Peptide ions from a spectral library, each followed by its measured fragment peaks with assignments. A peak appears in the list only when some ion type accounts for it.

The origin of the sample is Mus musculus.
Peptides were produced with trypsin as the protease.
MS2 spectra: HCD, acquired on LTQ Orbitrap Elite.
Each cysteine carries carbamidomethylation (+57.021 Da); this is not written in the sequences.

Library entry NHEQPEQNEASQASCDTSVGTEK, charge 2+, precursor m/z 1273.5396
129.102 18 y1-H2O
235.082 17 b2-NH3
252.109 72 b2
381.152 59 b3
434.225 61 y4
492.184 26 b4-NH3
509.210 100 b4
533.292 19 y5
620.326 21 y6
721.373 33 y7
863.366 16 b7
1083.458 37 y10
1106.443 16 b9
1154.499 31 y11
1177.487 20 b10
1216.522 20 y22++
1265.530 74 y12-NH3
1369.588 26 y13
1392.571 14 b12
1440.614 18 y14
1683.697 15 y16
Estimated confidence: confident, 99%

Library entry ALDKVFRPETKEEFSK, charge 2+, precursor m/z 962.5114
129.102 72 y1-H2O
130.086 17 y1-NH3
147.112 44 y1
157.134 25 a2
185.128 19 b2
234.143 51 y2
244.130 35 int. DK
381.212 82 y3
510.254 34 y4
527.317 29 b5
698.882 23 b12-H2O++
772.405 61 b13++
812.935 100 y13++
845.940 70 b14++
889.454 55 b15++
953.498 84 precursor-H2O++
1056.590 33 b9
1094.531 27 y9
1285.724 47 b11
1414.754 52 b12
1543.793 37 b13
Estimated confidence: confident, 99%

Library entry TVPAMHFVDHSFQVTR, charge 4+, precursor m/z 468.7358
120.081 22 immonium F
173.129 100 a2
175.119 15 y1
201.124 24 b2
276.168 5 y2
375.236 7 y3
437.731 6 y7++
503.296 13 y4
557.943 36 y14+++
609.313 5 y10-H2O++
618.317 16 y10++
650.365 13 y5
686.844 15 y11++
737.398 18 y6
752.368 12 y12++
787.882 9 y13++
788.387 11 y13++ iso1
874.452 6 y7
Estimated confidence: confident, 99%

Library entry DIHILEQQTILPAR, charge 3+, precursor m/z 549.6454
169.097 10 int. PA
175.119 32 y1
187.144 9 int. TI-CO
199.180 57 int. IL-CO
201.123 19 a2
215.139 9 int. TI
227.175 37 int. IL
326.182 13 y3-NH3
343.209 84 y3
361.197 8 b6++
366.178 45 b3
425.227 10 b7++
456.294 100 y4
479.262 46 b4
489.258 8 b8++
530.776 19 b9-H2O++
539.781 13 b9++
543.640 12 precursor-H2O+++
569.379 74 y5
592.347 33 b5
670.427 64 y6
721.391 42 b6
798.484 12 y7
849.451 23 b7
977.510 12 b8
1060.541 12 b9-H2O
1061.536 14 b9-NH3
Estimated confidence: confident, 99%